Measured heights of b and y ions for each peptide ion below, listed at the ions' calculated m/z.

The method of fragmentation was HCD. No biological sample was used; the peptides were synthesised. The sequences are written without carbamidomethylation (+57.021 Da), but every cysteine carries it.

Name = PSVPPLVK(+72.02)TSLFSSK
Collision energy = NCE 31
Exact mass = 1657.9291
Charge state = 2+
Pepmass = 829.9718
147.113	0.059 [y1]
185.092	0.094 [b2]
234.145	0.080 [y2]
284.160	0.057 [b3]
321.177	0.055 [y3]
381.213	0.046 [b4]
478.266	0.008 [b5]
534.800	0.018 [y9++]
639.869	0.131 [y11++]
668.361	0.061 [y6]
688.395	1.000 [y12++]
690.419	0.020 [b7]
769.409	0.116 [y7]
890.535	0.013 [b8]
969.525	0.028 [y8]
1068.594	0.051 [y9]
1181.678	0.046 [y10]
1278.730	0.078 [y11]
1375.783	0.145 [y12]

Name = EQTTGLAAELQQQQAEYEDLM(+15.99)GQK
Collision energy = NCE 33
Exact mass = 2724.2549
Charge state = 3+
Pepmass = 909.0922
147.113	0.675 [y1]
258.108	0.813 [b2]
332.193	0.803 [y3]
460.204	0.185 [b4]
479.228	0.475 [y4]
592.312	0.744 [y5]
701.346	0.172 [b7]
707.339	0.675 [y6]
772.384	0.716 [b8]
836.382	0.625 [y7]
999.445	1.000 [y8]
1128.488	0.491 [y9]
1199.525	0.955 [y10]
1270.627	0.199 [b12]
1327.583	0.417 [y11]

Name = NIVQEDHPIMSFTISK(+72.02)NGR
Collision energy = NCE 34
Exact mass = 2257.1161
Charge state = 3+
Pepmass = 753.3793
175.119	0.800 [y1]
228.134	0.724 [b2]
232.140	0.102 [y2]
327.203	0.092 [b3]
546.299	0.152 [y4]
633.331	0.689 [y5]
746.416	0.278 [y6]
836.390	0.105 [b7]
847.463	0.404 [y7]
966.468	0.137 [y16++]
994.532	0.166 [y8]
1016.002	0.622 [y17++]
1081.564	0.260 [y9]
1212.604	0.294 [y10]
1422.741	1.000 [y12]

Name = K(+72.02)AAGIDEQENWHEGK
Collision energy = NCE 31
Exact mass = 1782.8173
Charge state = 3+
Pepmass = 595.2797
147.113	1.000 [y1]
204.134	0.441 [y2]
272.160	0.519 [b2]
314.669	0.007 [b6++]
328.661	0.027 [y5++]
333.177	0.280 [y3]
343.198	0.468 [b3]
379.190	0.028 [b7++]
385.683	0.050 [y6++]
400.219	0.150 [b4]
450.204	0.010 [y7++]
470.236	0.377 [y4]
507.741	0.017 [b9++]
513.303	0.255 [b5]
514.233	0.053 [y8++]
578.755	0.108 [y9++]
628.330	0.219 [b6]
636.268	0.171 [y10++]
656.315	0.143 [y5]
692.810	0.048 [y11++]
721.321	0.188 [y12++]
726.331	0.003 [b12++]
756.839	0.368 [y13++]
770.358	0.326 [y6]
792.358	0.076 [y14++]
819.363	0.007 [b14++]
885.431	0.041 [b8]
899.401	0.334 [y7]
1027.459	0.149 [y8]
1128.517	0.016 [b10]
1156.502	0.075 [y9]
1271.529	0.184 [y10]
1384.613	0.003 [y11]
1441.634	0.003 [y12]